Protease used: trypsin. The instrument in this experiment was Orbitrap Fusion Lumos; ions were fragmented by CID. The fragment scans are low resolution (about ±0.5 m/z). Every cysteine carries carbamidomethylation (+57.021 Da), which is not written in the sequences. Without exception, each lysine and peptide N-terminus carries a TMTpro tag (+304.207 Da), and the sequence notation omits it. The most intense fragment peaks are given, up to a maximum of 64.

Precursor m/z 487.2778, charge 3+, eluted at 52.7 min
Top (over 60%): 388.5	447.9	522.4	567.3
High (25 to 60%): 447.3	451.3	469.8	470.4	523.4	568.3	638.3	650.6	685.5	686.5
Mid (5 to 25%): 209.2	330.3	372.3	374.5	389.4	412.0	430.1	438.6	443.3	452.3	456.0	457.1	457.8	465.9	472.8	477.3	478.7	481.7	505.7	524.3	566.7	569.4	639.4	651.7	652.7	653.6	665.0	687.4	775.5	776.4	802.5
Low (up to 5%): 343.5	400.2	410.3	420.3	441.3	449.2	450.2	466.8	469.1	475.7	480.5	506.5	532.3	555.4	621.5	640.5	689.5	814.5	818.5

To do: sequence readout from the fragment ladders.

The precursor is at m/z 487.2778, its charge is 3+, and its neutral mass is 1458.812 Da.

y ions: C-terminus first, starting mass water plus a proton (19.018):
y1 451.3: +432.3 = K(+304.21)
y2 522.4: +71.1 = A
y3 685.5: +163.1 = Y
From: last y ion; to: whole peptide (MH+); difference: 774.3 = a stretch of undetermined residues

b series, reading in from the N-terminus, initial value a proton (1.007):
b2 567.3: +566.3 = a gap that could be D + F, or D + M(+15.99), or M + M, or V + Y, after taking off the terminal +304.21
b3 638.3: +71.0 = A
b4 775.5: +137.2 = H
MH+ less water exceeds the last b ion by 666.3, corresponding to a stretch of undetermined residues

Result: [566.3 Da]AHYAK, incomplete where a mass is shown.

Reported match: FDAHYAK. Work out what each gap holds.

- (tmtpro)-FD: calculated 566.303, observed 566.3
Calculated mass 1458.812 Da; observed 1458.812 Da.

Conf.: almost certain
Fragment ions: 388.5: b4^2; 412.0: y4^2; 447.3: y5^2; 451.3: y1; 469.8: b5^2; 505.7: b6^2; 522.4: y2; 523.4: y2 13C; 567.3: b2; 638.3: b3; 685.5: y3; 775.5: b4